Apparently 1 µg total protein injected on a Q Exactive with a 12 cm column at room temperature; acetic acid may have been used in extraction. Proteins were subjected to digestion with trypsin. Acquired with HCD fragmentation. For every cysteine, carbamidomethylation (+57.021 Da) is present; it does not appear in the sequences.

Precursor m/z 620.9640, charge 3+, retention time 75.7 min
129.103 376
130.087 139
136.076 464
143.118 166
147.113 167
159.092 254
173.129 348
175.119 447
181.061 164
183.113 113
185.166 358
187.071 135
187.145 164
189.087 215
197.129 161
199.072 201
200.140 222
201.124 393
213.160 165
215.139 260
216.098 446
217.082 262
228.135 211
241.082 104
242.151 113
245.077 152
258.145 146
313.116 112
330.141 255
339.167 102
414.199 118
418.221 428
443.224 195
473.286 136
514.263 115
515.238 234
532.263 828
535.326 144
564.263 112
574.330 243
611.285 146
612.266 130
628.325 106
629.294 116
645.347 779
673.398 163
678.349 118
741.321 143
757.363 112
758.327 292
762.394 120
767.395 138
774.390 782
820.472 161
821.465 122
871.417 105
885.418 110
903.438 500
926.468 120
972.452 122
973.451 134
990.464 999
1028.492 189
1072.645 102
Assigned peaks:
y_1 +R 175.119
y_3 +GW 418.221
y_4 +N 532.263
y_5 +L 645.347
y_6 +E 774.390
y_7 +E 903.438
y_8 +S 990.464
b_2 +SQ 216.098
b_3 +N 330.141
b_4 +L 443.224
b_5 +A 514.263
b_6 +D 629.294
b_7 +E 758.327
b_8 +L 871.417
y_4-NH3 515.238
y_5-NH3 628.325
y_6-NH3 757.363
y_7-H2O 885.418
y_8-H2O 972.452
b_2-NH3 199.072
b_3-NH3 313.116
b_6-H2O 611.285
b_6-NH3 612.266
int. LS-CO 173.129
int. LS-H2O 183.113
int. AD 187.071
int. SE-CO 189.087
int. NL-CO 200.140
int. LS 201.124
int. SE 217.082
int. NL 228.135
int. DE 245.077
int. NLAD 414.199
imm(W) 159.092
y_8-H2O 13C 973.451
Peptide call: SQNLADELSEELNGWR - secure, 99%
Mods: none | Theoretical neutral mass: 1859.8650 Da | Precursor mass error: +2.8 ppm | Explained intensity: 67% | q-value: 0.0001